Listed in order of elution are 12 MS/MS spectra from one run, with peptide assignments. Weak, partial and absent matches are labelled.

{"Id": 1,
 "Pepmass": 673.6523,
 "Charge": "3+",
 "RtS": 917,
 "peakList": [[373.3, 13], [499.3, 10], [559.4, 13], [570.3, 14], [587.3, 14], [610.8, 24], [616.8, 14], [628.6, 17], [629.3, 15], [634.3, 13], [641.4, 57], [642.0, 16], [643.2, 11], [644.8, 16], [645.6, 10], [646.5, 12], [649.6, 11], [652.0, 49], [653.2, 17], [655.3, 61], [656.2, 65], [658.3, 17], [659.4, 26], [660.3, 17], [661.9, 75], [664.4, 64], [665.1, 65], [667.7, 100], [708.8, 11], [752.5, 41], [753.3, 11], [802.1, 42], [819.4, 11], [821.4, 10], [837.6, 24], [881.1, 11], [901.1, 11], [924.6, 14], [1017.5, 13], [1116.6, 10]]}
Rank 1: GNSSAVSKPDAGAGTM[Oxidation]GSAHAK with an M+2 precursor
Estimated confidence: speculative, 20%
Alternatives: GEQGFMGNTGPSGAVGDRGPK (speculative, 10%); other (fair, 70%)
Different peptides fit this precursor.
Measured neutral mass: 2017.935 Da (M+2 peak)
Fragment ions, assuming the first: 752.5 = b17^2+, 642.0 = b15-18^2+, 570.3 = y6

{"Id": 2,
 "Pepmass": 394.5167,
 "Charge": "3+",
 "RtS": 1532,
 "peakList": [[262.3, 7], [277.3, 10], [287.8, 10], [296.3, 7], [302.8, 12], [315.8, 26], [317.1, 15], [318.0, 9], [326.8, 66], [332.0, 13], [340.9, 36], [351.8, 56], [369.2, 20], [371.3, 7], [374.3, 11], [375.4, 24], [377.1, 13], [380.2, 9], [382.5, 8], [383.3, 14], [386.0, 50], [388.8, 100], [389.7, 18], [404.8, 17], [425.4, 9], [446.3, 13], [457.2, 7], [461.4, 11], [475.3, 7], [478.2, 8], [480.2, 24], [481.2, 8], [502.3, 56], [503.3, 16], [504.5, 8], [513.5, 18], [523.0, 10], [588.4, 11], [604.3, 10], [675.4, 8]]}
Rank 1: QLEM[Oxidation]SAEAER with an M+2 precursor
Estimated confidence: tentative, 50%
Alternatives: other (tentative, 50%)
Measured neutral mass: 1180.528 Da (M+2 peak)
Fragment ions: 375.4 = y3, 332.0 = y6^2+, 371.3 = b3

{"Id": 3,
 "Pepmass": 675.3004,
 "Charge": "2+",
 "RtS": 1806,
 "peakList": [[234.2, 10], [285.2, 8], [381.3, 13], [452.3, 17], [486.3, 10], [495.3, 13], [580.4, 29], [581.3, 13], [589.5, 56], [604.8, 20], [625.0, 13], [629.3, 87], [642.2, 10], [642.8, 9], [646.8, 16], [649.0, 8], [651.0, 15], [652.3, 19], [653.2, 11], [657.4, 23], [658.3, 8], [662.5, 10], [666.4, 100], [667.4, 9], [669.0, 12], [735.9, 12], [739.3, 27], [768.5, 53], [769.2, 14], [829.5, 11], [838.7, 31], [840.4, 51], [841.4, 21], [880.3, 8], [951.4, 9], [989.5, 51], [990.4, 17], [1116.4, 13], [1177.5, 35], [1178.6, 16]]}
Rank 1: TAGMM[Oxidation]TSAEAFSK with an M+2 precursor
Estimated confidence: fair, 65%
Alternatives: TAGM[Oxidation]MTSAEAFSK with an M+2 precursor (speculative, 25%)
The site of the modification is ambiguous.
Measured neutral mass: 1348.586 Da (M+2 peak)
Fragment ions, assuming the first: 840.4 = y8, 739.3 = y7, 841.4 = y8 M+1, 652.3 = y6, 452.3 = y4, 581.3 = y5, 381.3 = y3, 234.2 = y2

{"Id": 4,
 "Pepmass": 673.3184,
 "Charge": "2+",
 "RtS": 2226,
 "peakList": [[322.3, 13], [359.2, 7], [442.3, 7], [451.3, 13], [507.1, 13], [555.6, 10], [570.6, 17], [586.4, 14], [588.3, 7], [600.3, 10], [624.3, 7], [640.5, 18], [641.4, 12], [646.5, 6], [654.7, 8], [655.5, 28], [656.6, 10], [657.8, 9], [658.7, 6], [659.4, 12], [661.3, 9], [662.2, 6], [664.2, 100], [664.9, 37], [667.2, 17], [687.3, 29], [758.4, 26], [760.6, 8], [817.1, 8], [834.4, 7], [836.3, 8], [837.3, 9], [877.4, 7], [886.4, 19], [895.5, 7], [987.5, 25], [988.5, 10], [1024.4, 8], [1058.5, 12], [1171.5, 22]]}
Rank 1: SSIATQASM[Oxidation]EFR with an M+2 precursor
Estimated confidence: firm, 99%
PTMs: oxidation on M9 | Molecular formula: C55H90N16O21S | Intensity explained: 26% | Backbone bonds with an ion: 5 of 11 | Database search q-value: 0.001 | Measured neutral mass: 1344.622 Da (M+2 peak)
Fragment ions: 664.2 = parent-17^2+, 451.3 = y3, 322.3 = y2, 659.4 = b7, 359.2 = b4, 588.3 = b6, 442.3 = b5-18

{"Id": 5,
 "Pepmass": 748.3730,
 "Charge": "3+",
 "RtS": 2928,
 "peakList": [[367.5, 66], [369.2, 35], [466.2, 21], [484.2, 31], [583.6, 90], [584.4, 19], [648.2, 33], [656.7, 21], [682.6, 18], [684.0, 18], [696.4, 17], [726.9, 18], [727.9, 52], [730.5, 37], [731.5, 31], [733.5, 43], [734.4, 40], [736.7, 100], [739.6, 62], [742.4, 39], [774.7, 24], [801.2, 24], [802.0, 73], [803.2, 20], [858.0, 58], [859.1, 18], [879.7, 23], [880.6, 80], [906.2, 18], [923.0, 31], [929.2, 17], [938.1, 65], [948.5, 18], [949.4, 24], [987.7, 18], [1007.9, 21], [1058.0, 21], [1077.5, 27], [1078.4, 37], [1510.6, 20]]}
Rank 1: QEPEPGPN[Deamidated]VEPSFTPPAVPPR
Estimated confidence: fair, 70%
Alternatives: other (speculative, 30%)
Measured neutral mass: 2242.097 Da
Fragment ions: 583.6 = y11^2+, 880.6 = y17^2+, 367.5 = y7^2+, 938.1 = b18^2+, 733.5 = y7, 742.4 = parent-18^3+, 1078.4 = b10, 369.2 = y3, 648.2 = y12^2+, 484.2 = b4, 949.4 = b9, 1058.0 = y20^2+, 466.2 = b4-18, 1510.6 = b14, 696.4 = b13-18^2+, 929.2 = b18-18^2+

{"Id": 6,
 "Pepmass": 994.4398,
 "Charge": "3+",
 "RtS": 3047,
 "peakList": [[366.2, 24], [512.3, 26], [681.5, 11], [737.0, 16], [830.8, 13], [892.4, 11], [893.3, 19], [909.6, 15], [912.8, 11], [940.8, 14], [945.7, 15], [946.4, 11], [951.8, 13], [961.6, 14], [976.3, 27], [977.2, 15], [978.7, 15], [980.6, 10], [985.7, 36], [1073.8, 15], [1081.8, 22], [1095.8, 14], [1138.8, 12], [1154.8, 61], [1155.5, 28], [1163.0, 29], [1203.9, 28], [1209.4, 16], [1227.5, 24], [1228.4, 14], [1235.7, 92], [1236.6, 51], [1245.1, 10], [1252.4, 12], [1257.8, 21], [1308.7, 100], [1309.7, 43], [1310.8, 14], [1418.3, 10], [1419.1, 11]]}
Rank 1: SSSTDPPQC[Carbamidomethyl]THSEDSLPSAAFYGPLDSK
Estimated confidence: speculative, 20%
Alternatives: RPSTRDSHSASIDTC[Carbamidomethyl]AFLSSFM[Oxidation]C[Carbamidomethyl]SSR with an M+2 precursor (speculative, 5%); other (fair, 75%)
Different peptides fit this precursor.
Measured neutral mass: 2980.298 Da
Fragment ions, assuming the first: 1203.9 = y22^2+ or b23-17^2+, 1155.5 = y11 or y21^2+, 1252.4 = y12 or y23^2+, 892.4 = y17^2+, 1418.3 = b27^2+

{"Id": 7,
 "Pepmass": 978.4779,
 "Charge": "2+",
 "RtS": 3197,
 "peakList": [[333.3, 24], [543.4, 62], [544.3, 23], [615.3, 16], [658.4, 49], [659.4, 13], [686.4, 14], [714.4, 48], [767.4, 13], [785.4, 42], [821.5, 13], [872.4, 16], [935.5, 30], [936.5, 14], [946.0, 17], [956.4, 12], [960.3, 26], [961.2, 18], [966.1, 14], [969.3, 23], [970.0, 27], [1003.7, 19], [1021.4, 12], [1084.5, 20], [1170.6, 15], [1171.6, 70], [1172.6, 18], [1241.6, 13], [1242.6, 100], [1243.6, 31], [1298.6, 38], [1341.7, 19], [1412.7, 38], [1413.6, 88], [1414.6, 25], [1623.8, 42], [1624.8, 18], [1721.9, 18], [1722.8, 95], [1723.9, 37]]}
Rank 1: SDEVIAVASM[Oxidation]N[Deamidated]YDPIVSK with an M+1 precursor
Estimated confidence: good, 90%
PTMs: oxidation on M10 and deamidation on N11 | Molecular formula: C84H135N19O32S | Intensity explained: 39% | Backbone bonds with an ion: 10 of 17 | Measured neutral mass: 1954.941 Da (M+1 peak)
Fragment ions: 543.4 = y5, 658.4 = y6, 714.4 = b7, 785.4 = b8, 1623.8 = y15, 1412.7 = b13, 333.3 = y3, 969.3 = parent-18^2+, 1624.8 = y15 M+1, 1721.9 = b16, 872.4 = b9, 615.3 = b6, 1170.6 = y10, 686.4 = a7, 767.4 = b8-18, 821.5 = y7, 659.4 = y6 M+1, 1241.6 = y11

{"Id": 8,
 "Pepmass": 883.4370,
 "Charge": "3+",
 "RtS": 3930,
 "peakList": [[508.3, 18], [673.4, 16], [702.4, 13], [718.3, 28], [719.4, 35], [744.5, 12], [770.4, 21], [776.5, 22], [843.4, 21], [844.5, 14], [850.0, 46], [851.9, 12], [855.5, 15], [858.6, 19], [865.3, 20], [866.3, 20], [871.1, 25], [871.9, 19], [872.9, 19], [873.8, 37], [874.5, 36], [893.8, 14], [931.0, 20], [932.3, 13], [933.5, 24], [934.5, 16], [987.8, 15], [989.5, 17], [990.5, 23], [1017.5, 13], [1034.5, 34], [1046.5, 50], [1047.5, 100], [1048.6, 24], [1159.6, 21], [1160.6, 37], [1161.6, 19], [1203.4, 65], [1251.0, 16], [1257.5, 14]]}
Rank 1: EITQIQDTN[Deamidated]DINDITYADLNLPK
Estimated confidence: speculative, 30%
Alternatives: EITQIQDTNDIN[Deamidated]DITYADLNLPK (speculative, 10%); EITQ[Deamidated]IQDTNDINDITYADLNLPK (speculative, 10%); EITQIQ[Deamidated]DTNDINDITYADLNLPK (speculative, 5%); other (tentative, 45%)
The site of the modification is ambiguous.
Measured neutral mass: 2647.289 Da
Fragment ions, assuming the first: 1203.4 = b21^2+, 1034.5 = y9, 933.5 = y8, 1159.6 = b10, 770.4 = y7, 931.0 = b16-18^2+, 858.6 = b15^2+, 934.5 = y8 M+1, 1017.5 = y9-17

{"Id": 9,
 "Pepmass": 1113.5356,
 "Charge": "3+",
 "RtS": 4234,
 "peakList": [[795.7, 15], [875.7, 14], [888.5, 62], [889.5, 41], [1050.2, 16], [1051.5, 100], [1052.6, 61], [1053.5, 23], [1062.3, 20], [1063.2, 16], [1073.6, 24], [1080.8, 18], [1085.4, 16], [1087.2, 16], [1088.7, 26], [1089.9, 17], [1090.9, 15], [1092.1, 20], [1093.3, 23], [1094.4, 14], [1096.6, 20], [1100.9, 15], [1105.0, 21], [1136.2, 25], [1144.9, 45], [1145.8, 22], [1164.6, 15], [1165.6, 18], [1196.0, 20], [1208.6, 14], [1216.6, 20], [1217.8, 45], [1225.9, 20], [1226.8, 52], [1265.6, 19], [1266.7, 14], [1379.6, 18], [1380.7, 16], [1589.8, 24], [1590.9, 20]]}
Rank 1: GVSEEDKGFGPIFEEQPINTIYPEESLEGK
Estimated confidence: good, 90%
PTMs: none | Molecular formula: C149H224N34O53 | Mass error: -0.8 ppm | Intensity explained: 53% | Backbone bonds with an ion: 8 of 29 | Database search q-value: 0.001 | Measured neutral mass: 3337.585 Da | Peptide ends: one end was not made by the enzyme
Fragment ions: 1051.5 = y9, 888.5 = y8, 1052.6 = y9 M+1, 1144.9 = b21^2+, 889.5 = y8 M+1, 1589.8 = y14, 1590.9 = y14 M+1, 1062.3 = y18^2+, 1216.6 = b12, 1196.0 = y21^2+, 1265.6 = y11, 1379.6 = y12, 1085.4 = b11-18, 1380.7 = y12 M+1, 795.7 = y14^2+, 1164.6 = y10, 1266.7 = y11 M+1, 875.7 = b16^2+

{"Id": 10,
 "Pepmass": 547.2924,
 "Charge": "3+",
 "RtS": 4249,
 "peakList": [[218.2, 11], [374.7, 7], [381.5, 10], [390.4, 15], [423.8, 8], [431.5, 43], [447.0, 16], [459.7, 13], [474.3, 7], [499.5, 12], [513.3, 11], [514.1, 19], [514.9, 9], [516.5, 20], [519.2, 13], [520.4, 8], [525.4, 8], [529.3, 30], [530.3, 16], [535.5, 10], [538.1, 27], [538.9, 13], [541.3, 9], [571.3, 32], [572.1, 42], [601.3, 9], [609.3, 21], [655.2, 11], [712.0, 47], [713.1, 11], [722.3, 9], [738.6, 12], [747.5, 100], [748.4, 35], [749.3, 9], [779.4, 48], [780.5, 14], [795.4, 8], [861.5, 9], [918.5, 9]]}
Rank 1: TNSVQAFLGLEM[Oxidation]LAK with an M+2 precursor
Estimated confidence: firm, 99%
PTMs: oxidation on M12 | Molecular formula: C72H120N18O23S | Intensity explained: 31% | Backbone bonds with an ion: 7 of 14 | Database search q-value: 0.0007 | Measured neutral mass: 1638.855 Da (M+2 peak)
Fragment ions: 712.0 = y13^2+, 431.5 = b8^2+, 572.1 = b11-18^2+, 516.5 = b10^2+, 519.2 = y9^2+, 459.7 = b9^2+, 513.3 = b5-17, 218.2 = y2, 918.5 = b9, 601.3 = b6, 861.5 = b8, 374.7 = b7^2+

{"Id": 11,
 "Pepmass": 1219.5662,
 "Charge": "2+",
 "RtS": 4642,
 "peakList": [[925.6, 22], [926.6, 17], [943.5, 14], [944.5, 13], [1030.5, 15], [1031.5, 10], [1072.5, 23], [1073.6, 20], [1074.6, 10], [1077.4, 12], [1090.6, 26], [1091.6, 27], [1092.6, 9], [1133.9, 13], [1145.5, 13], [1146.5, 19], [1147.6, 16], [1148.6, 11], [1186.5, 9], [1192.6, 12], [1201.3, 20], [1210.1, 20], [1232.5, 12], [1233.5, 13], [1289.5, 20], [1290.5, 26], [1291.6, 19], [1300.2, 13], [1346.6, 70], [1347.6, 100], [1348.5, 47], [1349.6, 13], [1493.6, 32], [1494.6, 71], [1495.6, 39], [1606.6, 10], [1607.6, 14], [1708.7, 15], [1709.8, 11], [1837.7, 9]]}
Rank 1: AVLTSQETLFGGSDCTGNFCLFK
Estimated confidence: tentative, 60%
Alternatives: other (tentative, 40%)
Measured neutral mass: 2437.118 Da
Fragment ions: 1348.5 = y13, 1495.6 = y14, 1090.6 = b10, 1072.5 = b10-18, 925.6 = b9-18, 943.5 = b9, 1349.6 = y13 M+1, 1709.8 = y16, 1186.5 = b12-18

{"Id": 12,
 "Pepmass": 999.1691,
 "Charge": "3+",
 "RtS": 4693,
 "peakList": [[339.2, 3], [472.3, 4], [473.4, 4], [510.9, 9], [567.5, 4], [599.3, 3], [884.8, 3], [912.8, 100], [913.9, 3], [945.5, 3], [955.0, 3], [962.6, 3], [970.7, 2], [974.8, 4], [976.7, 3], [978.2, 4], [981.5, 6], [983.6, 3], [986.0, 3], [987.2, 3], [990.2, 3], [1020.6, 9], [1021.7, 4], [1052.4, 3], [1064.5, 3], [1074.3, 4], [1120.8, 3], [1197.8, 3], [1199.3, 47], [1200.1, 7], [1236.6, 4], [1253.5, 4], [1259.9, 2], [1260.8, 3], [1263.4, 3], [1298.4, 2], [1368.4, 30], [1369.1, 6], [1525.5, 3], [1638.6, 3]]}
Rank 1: FIPLKPC[Trioxidation]FYQDFEADIPPQHLSLTK
Estimated confidence: speculative, 35%
Alternatives: other (fair, 65%)
Measured neutral mass: 2994.485 Da
Fragment ions: 912.8 = y23^3+, 1199.3 = y20^2+, 1368.4 = y23^2+, 1020.6 = y9, 510.9 = y9^2+, 567.5 = y10^2+, 1021.7 = y9 M+1, 1263.4 = y21^2+, 599.3 = b5

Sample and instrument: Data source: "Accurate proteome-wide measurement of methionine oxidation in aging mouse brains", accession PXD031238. organism=Mus musculus. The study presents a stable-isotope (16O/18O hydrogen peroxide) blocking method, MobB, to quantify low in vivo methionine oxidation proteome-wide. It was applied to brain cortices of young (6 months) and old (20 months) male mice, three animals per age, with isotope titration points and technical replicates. Sample conditions: strain: C57BL/6; material: brain cortex. Enzymatic digestion was performed using trypsin. Recorded with CID fragmentation (instrument: Orbitrap Fusion Lumos). The fragment scans are low resolution (about ±0.5 m/z).